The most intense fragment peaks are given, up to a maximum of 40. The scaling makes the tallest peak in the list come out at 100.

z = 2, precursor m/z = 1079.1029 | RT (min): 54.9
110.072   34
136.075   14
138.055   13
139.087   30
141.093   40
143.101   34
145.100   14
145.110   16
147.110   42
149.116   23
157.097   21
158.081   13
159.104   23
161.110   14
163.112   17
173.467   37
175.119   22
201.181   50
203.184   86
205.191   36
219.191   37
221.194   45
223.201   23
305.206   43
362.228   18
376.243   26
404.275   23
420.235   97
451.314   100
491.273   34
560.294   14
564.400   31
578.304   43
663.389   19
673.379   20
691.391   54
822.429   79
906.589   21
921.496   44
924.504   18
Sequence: (+304.21)-DASLMVTNDGATILK(+304.21) (prob. 0.99)
Calculated mass: 2156.1972 Da | Explained intensity: 41% | Observed mass: 2156.191 Da | Residues the ladder does not order: T7-D9, G10-I13
Fragment ions:
- y1, 451.314
- b1, 420.235
- b5, 822.429
- b4, 691.391
- b6, 921.496
- b3, 578.304
- b2, 491.273
- y2, 564.400
- y6, 906.589
- b4-H2O, 673.379
- a4, 663.389
- b3-H2O, 560.294

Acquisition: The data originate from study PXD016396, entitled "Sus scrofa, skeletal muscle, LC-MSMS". The sample was obtained from Sus scrofa domesticus. The sample: run type: fraction series; strain: Duroc x Landrace x Large White crossbred; material: longissimus dorsi skeletal muscle; multiplexed diets: control (1.31% lysine), lysine deficiency (0.83% lysine), lysine rescue, pooled reference; fraction: 14. Enzymatic digestion was performed using trypsin. Note that the data were acquired on Orbitrap Fusion with HCD fragmentation.